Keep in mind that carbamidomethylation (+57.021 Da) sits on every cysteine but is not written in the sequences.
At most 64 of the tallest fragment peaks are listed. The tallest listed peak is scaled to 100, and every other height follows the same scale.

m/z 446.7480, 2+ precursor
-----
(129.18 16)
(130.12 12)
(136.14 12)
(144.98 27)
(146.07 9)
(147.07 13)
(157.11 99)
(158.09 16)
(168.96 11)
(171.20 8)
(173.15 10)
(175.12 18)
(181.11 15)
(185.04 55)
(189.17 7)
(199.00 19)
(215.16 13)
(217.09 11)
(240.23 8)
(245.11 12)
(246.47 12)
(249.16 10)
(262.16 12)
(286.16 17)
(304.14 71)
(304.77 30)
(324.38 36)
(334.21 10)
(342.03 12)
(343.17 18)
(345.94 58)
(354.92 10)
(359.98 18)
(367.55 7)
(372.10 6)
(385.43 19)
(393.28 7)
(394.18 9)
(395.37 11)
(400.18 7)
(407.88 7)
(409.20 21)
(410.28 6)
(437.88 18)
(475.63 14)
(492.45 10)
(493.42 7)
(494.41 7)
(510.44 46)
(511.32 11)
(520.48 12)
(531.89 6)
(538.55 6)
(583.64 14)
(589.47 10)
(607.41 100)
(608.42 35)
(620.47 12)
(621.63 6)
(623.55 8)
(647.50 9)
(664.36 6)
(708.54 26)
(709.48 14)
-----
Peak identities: {"157.11": "a(2) or y(1)-18", "175.12": "y(1)", "185.04": "b(2)", "245.11": "y(2)-17", "262.16": "y(2)", "286.16": "b(3)", "304.14": "y(5)^2", "354.92": "y(6)^2", "409.20": "y(3)", "410.28": "y(3) isotope", "437.88": "prec-18^2", "510.44": "y(4)", "511.32": "y(4) isotope", "607.41": "y(5)", "608.42": "y(5) isotope", "708.54": "y(6)", "709.48": "y(6) isotope"}
Peptide matches:
1. ALTPTFSR (0.99)
PTMs: none; Calculated monoisotopic mass: 891.4814 Da; Precursor error: +0.0 ppm; Share of listed intensity explained: 48%; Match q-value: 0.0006; Neutral mass: 891.481 Da; Order not shown by the fragments: A1-L2

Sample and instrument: The origin of the sample is Methylorubrum extorquens PA1. Experimental condition: strain: PA1; material: bacterial cells. The proteins underwent trypsin digestion. Run on Orbitrap Fusion, fragmented with HCD. Expect fragment mass errors of up to 0.5 m/z.